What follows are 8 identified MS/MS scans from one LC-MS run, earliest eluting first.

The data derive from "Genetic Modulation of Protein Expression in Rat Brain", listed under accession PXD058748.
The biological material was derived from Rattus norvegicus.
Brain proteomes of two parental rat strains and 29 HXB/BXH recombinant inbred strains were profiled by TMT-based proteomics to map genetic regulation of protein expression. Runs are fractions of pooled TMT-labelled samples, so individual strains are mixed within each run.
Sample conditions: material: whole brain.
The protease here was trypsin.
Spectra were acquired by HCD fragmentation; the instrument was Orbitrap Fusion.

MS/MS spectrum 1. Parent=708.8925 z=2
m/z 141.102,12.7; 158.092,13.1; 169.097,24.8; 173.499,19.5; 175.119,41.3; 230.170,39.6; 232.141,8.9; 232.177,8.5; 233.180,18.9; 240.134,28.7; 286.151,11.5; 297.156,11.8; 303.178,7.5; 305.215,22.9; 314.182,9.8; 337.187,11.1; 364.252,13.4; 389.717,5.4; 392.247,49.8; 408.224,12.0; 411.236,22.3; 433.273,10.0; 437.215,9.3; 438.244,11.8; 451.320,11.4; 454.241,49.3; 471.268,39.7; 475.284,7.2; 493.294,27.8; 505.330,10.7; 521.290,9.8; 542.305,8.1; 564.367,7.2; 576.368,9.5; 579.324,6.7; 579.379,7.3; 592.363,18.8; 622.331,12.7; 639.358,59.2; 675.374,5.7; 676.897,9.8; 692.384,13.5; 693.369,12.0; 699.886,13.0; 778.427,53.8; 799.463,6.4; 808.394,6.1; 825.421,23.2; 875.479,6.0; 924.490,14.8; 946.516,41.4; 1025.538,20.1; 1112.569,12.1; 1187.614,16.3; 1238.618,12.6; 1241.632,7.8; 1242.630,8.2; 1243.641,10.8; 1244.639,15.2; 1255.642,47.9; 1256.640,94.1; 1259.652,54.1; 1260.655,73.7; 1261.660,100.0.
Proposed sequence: [TMTpro]-STVDAPAPAAGR (secure)
Protein's organism: Rattus norvegicus
Annotation: {"y7": 639.358, "b5": 778.427, "b1": 392.247, "y5-NH3": 454.241, "b7": 946.516, "y1": 175.119, "y5": 471.268, "internal APA": 240.134, "b2": 493.294, "internal AP": 169.097, "y9": 825.421, "whole tag": 305.215, "y11": 1025.538, "b3": 592.363, "y10": 924.490, "a1": 364.252, "y1-NH3": 158.092, "parent-H2O^2+": 699.886, "internal AP-CO": 141.102, "y7-NH3": 622.331, "internal PAPAA": 408.224, "y8-NH3": 693.369, "internal PAAG": 297.156, "y3-NH3": 286.151, "internal APAP": 337.187, "y2": 232.141, "y6": 542.305, "y3": 303.178, "b2-H2O": 475.284, "a3": 564.367, "y9-NH3": 808.394, "b6": 875.479}

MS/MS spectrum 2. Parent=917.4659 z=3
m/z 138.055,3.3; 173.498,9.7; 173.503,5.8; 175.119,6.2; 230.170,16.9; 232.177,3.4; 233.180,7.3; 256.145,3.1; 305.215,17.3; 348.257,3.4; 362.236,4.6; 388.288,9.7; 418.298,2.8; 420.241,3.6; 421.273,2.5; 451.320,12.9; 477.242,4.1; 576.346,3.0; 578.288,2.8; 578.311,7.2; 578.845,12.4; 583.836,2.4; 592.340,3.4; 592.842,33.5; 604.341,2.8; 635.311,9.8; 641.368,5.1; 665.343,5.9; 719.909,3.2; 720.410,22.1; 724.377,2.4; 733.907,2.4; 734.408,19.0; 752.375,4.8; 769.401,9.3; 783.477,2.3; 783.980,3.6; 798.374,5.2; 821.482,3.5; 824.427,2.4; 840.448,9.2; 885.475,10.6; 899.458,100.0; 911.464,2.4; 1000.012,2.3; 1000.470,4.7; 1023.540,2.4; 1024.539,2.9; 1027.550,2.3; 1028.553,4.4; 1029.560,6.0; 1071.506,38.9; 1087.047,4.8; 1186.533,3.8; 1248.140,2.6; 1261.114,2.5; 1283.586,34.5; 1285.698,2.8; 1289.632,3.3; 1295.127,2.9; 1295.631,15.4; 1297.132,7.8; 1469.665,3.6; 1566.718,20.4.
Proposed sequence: [TMTpro]-GSESSK[TMTpro]PWPDATTYGTGSASR (secure)
Annotation: {"y11": 1071.506, "y13": 1283.586, "b6^2+": 592.842, "y15": 1566.718, "b8^2+": 734.408, "whole tag": 305.215, "y7": 635.311, "b10^2+": 840.448, "b3": 578.311, "y1": 175.119, "b4": 665.343, "y8": 798.374, "b7^2+": 641.368, "b15^2+": 1087.047, "b5": 752.375, "y10": 1000.470, "b1": 362.236, "y5": 477.242, "y12": 1186.533, "y14": 1469.665, "y6": 578.288, "a2": 421.273, "a5": 724.377, "parent-H2O^3+": 911.464, "b6-H2O^2+": 583.836, "y16^2+": 1000.012}

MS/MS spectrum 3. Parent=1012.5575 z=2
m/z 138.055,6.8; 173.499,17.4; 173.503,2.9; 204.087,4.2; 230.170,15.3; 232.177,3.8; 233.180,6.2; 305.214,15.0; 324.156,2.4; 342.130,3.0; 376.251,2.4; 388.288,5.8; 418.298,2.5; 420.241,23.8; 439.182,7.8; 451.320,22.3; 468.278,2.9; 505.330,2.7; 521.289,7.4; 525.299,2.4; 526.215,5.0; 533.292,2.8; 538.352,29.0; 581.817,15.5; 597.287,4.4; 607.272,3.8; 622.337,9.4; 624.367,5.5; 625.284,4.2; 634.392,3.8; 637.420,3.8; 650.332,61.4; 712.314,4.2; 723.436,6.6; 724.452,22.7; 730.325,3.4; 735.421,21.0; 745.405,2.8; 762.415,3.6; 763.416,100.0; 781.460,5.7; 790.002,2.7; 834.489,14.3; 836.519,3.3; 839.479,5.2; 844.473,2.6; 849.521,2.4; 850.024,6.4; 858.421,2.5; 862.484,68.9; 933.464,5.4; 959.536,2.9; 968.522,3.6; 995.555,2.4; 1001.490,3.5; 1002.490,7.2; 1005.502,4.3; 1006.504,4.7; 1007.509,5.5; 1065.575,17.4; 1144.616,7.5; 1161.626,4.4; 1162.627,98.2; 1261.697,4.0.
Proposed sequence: [TMTpro]-DTELVPPEDSVSK[TMTpro] (secure)
Protein's organism: Rattus norvegicus
Annotation: {"b4": 763.416, "y8": 1162.627, "b5": 862.484, "b3": 650.332, "y2": 538.352, "b1": 420.241, "y4": 724.452, "y1": 451.320, "a4": 735.421, "y7": 1065.575, "y8^2+": 581.817, "whole tag": 305.214, "a5": 834.489, "a3": 622.337, "internal PPED": 439.182, "y8-H2O": 1144.616, "b2": 521.289, "y5": 839.479, "internal PPEDS": 526.215, "internal PPEDSV": 625.284, "y9": 1261.697, "y3": 637.420, "y6": 968.522, "internal PED": 342.130, "b6": 959.536, "b4-H2O": 745.405, "y7^2+": 533.292, "b5-H2O": 844.473, "internal PPE": 324.156}

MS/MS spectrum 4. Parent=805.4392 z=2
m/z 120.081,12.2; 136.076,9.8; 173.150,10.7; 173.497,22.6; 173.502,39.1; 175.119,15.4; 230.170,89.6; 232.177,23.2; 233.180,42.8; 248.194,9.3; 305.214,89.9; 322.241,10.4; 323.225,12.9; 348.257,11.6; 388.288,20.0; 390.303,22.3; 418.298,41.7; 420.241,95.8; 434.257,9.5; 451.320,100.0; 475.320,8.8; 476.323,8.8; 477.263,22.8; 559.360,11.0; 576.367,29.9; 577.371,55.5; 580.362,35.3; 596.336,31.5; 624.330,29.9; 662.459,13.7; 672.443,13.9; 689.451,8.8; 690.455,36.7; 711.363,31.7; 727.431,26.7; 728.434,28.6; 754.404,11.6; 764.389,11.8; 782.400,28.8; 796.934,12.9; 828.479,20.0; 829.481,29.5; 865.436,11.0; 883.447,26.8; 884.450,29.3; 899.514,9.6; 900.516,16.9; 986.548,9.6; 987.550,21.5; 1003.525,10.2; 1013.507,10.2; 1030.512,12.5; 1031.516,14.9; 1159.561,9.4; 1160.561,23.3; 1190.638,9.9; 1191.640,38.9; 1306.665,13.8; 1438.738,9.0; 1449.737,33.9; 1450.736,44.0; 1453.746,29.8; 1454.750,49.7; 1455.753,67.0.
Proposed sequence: [TMTpro]-DGFSATFEK[TMTpro] (secure)
Protein's organism: Rattus norvegicus
Annotation: {"y1": 451.320, "b1": 420.241, "whole tag": 305.214, "y2": 580.362, "b4": 711.363, "a3": 596.336, "b3": 624.330, "b6 iso1": 884.450, "b5": 782.400, "b6": 883.447, "y3": 727.431, "b2": 477.263, "y4": 828.479, "b7 iso1": 1031.516, "b7": 1030.512, "F immonium": 120.081, "b5-H2O": 764.389, "a5": 754.404, "b6-H2O": 865.436, "y8": 1190.638, "y6": 986.548, "y5": 899.514, "b8": 1159.561}

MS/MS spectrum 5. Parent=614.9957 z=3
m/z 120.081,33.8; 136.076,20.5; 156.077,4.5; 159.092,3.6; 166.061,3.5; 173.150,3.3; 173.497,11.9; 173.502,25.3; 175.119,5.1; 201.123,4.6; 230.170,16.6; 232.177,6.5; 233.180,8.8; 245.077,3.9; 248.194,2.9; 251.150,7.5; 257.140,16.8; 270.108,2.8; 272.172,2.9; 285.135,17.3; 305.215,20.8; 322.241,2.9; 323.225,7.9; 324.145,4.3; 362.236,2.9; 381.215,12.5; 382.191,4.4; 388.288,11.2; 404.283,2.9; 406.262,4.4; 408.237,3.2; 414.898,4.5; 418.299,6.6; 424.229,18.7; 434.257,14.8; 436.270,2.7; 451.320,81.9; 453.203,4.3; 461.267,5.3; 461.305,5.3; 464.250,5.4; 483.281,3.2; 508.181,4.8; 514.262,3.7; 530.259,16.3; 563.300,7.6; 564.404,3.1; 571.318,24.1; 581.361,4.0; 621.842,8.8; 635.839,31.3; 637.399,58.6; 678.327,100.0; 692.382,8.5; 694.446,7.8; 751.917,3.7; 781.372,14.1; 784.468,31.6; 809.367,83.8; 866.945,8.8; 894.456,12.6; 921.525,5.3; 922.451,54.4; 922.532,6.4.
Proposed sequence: [TMTpro]-EEDMIHFWK[TMTpro] (secure)
Annotation: {"b3": 678.327, "b4": 809.367, "y1": 451.320, "y2": 637.399, "b5": 922.451, "F immonium": 120.081, "y3": 784.468, "whole tag": 305.215, "internal HF": 285.135, "internal HF-CO": 257.140, "b6^2+": 530.259, "b1": 434.257, "a4": 781.372, "a5": 894.456, "b2": 563.300, "internal IH": 251.150, "y4": 921.525, "y4^2+": 461.267, "internal MIH": 382.191, "a1": 406.262, "internal ED": 245.077, "W immonium": 159.092}

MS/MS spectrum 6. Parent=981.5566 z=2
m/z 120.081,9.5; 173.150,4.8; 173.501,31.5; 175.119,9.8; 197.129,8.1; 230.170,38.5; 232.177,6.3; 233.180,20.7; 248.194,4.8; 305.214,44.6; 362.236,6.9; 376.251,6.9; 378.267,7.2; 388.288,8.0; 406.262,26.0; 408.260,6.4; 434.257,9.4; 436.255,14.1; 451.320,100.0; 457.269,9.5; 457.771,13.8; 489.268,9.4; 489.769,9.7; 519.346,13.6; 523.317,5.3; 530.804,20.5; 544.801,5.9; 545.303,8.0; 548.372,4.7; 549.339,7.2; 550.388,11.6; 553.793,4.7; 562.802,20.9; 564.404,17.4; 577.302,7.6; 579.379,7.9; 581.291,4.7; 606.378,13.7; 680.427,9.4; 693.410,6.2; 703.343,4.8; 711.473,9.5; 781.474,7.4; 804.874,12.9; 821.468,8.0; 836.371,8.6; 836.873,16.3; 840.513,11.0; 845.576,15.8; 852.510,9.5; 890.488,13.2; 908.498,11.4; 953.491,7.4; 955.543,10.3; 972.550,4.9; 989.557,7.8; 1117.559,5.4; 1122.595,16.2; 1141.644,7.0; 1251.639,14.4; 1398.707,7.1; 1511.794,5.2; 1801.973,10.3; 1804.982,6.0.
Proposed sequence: [TMTpro]-TLSSQSVDEFLK[TMTpro] (secure)
Annotation: {"y1": 451.320, "whole tag": 305.214, "b1": 406.262, "y2": 564.404, "b8": 1122.595, "b9": 1251.639, "b3": 606.378, "b2": 519.346, "b6-H2O": 890.488, "b6": 908.498, "y4": 840.513, "y5": 955.543, "y3": 711.473, "F immonium": 120.081, "b5": 821.468, "b7-H2O": 989.557, "a1": 378.267, "b10": 1398.707, "y7": 1141.644, "b4": 693.410, "b11": 1511.794, "parent-H2O^2+": 972.550}

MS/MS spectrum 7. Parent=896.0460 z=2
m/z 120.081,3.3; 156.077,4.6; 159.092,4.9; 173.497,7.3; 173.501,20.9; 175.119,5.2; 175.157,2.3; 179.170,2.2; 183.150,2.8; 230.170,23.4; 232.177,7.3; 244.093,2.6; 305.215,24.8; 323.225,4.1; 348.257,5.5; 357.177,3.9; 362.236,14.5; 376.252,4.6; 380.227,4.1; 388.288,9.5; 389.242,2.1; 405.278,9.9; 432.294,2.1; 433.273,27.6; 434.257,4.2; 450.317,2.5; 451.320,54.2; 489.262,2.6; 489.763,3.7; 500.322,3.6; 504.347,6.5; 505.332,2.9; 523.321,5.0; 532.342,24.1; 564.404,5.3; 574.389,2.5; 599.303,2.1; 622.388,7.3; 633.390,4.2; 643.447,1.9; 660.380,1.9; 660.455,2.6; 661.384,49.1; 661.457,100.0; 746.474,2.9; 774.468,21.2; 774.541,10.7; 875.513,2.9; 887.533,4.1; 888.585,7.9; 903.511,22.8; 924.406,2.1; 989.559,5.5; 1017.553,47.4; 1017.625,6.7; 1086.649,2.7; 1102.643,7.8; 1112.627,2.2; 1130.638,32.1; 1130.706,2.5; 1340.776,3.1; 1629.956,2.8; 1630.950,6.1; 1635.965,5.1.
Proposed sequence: [TMTpro]-GAVELENLPLK[TMTpro] (secure)
Annotation: {"y3": 661.457, "y1": 451.320, "b4": 661.384, "b7": 1017.553, "b8": 1130.638, "b2": 433.273, "whole tag": 305.215, "b3": 532.342, "b6": 903.511, "b5": 774.468, "b1": 362.236, "y4": 774.541, "a2": 405.278, "y5": 888.585, "a8": 1102.643, "y6": 1017.625, "a3": 504.347, "a7": 989.559, "y2": 564.404, "a4": 633.390, "parent-NH3^2+": 887.533, "internal LEN": 357.177, "b10": 1340.776, "a6": 875.513, "a5": 746.474, "internal EN": 244.093, "y7": 1130.706, "b8-H2O": 1112.627, "y3-H2O": 643.447}

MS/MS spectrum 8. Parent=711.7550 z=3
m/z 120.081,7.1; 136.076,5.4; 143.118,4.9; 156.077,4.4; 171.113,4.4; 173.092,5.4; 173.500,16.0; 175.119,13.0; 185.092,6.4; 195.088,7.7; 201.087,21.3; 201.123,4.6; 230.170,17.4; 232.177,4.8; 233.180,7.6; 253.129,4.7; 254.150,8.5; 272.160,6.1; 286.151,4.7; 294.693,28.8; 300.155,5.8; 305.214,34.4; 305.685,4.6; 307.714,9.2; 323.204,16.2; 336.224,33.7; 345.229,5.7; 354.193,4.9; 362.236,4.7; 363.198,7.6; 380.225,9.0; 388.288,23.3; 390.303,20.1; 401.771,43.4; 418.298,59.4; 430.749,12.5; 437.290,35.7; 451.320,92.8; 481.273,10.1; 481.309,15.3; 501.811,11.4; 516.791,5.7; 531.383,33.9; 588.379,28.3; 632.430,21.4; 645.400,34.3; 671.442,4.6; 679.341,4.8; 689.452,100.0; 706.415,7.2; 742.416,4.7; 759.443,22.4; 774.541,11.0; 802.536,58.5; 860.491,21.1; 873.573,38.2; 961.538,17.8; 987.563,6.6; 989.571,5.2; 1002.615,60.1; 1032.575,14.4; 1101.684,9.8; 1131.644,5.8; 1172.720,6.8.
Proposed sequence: [TMTpro]-ILTGLAEVATTNGHK[TMTpro] (secure)
Annotation: {"b4": 689.452, "y1": 451.320, "b7": 1002.615, "b1": 418.298, "b5": 802.536, "b6": 873.573, "whole tag": 305.214, "y3": 645.400, "b2": 531.383, "y2^2+": 294.693, "y2": 588.379, "y4": 759.443, "b3": 632.430, "internal AE": 201.087, "y5": 860.491, "a1": 390.303, "y6": 961.538, "y3^2+": 323.204, "y7": 1032.575, "y5^2+": 430.749, "a5": 774.541, "y6^2+": 481.273, "b8": 1101.684, "y4^2+": 380.225, "internal LTG-H2O": 254.150, "internal GH": 195.088, "b9": 1172.720, "internal LTG": 272.160, "y8": 1131.644, "internal AEV": 300.155, "y7^2+": 516.791, "internal AT": 173.092, "internal GL-CO": 143.118, "y4-NH3": 742.416, "b4-H2O": 671.442, "internal GL": 171.113}